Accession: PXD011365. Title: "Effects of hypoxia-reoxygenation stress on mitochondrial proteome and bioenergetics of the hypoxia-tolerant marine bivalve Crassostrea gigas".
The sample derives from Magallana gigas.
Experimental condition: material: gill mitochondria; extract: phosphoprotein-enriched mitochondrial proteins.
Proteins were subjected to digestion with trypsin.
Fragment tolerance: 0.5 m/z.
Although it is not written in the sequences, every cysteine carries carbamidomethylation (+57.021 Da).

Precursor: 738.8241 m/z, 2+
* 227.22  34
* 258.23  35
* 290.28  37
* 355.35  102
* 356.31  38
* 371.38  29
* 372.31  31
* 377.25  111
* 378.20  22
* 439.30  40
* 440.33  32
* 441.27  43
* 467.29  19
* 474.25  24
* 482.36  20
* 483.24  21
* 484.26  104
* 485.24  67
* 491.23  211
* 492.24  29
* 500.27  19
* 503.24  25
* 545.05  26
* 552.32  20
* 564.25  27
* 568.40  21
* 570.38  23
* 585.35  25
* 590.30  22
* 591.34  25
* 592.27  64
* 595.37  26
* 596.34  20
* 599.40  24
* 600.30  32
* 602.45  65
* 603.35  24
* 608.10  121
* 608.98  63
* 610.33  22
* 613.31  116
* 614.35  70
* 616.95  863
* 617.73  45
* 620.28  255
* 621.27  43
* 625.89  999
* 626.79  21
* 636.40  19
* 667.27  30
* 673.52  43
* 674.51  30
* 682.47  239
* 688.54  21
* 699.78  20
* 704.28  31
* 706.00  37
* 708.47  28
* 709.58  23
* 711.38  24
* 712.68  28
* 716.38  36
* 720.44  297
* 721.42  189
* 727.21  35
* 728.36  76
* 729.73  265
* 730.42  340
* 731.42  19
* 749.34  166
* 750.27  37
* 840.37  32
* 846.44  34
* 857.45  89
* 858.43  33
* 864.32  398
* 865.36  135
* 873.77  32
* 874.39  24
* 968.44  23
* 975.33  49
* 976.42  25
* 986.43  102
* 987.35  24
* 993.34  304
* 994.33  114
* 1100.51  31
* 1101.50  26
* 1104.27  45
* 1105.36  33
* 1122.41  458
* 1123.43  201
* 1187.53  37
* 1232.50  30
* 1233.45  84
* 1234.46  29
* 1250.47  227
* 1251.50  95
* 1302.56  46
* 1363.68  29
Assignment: ILQEEDEENSDR, 0.99
Elemental formula: C58H93N17O28
Bond coverage: 11 of 11
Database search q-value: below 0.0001
Assignments: 227.22 -> b2, 290.28 -> y2, 355.35 -> b3, 377.25 -> y3, 378.20 -> y3 M+1, 467.29 -> b4-NH3, 474.25 -> y4-NH3, 484.26 -> b4, 491.23 -> y4, 492.24 -> y4 M+1, 585.35 -> a5, 595.37 -> b5-H2O, 613.31 -> b5, 616.95 -> y10-H2O++, 620.28 -> y5, 621.27 -> y5 M+1, 625.89 -> y10++, 682.47 -> y11++, 711.38 -> b6-NH3, 728.36 -> b6, 729.73 -> precursor-H2O++, 749.34 -> y6, 750.27 -> y6 M+1, 840.37 -> b7-NH3, 857.45 -> b7, 858.43 -> b7 M+1, 864.32 -> y7, 865.36 -> y7 M+1, 968.44 -> b8-H2O, 975.33 -> y8-H2O, 986.43 -> b8, 987.35 -> b8 M+1, 993.34 -> y8, 994.33 -> y8 M+1, 1100.51 -> b9, 1101.50 -> b9 M+1, 1122.41 -> y9, 1123.43 -> y9 M+1, 1187.53 -> b10, 1232.50 -> y10-H2O, 1233.45 -> y10-NH3, 1234.46 -> y10-NH3 M+1, 1250.47 -> y10, 1251.50 -> y10 M+1, 1302.56 -> b11